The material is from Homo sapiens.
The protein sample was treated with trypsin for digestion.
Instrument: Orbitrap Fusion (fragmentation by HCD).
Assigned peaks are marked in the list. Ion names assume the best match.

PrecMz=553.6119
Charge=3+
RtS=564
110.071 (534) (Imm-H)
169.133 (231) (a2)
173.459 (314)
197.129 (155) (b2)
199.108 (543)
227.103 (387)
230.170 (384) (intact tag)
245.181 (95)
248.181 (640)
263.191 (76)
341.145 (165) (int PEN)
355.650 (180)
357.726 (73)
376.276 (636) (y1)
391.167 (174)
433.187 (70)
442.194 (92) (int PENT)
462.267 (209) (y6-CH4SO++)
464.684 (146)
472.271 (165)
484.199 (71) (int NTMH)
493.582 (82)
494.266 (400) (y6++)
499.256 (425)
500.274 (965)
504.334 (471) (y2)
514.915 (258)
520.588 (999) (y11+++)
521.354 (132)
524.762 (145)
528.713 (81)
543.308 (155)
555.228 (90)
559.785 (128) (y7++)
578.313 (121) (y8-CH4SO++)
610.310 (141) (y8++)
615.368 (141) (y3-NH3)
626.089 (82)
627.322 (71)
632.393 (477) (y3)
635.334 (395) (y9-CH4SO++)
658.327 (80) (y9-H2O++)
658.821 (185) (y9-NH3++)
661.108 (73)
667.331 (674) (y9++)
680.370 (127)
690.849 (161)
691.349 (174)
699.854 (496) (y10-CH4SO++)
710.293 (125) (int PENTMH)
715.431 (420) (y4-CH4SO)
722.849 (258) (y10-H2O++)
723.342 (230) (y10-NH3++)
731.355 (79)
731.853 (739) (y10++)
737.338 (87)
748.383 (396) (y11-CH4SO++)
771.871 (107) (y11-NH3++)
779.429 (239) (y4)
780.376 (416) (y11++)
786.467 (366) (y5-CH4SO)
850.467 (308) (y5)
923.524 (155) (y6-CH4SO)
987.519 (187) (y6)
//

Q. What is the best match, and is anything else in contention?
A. VPENTMHAM[Oxidation]QQK[TMT6plex] (confidence 0.99)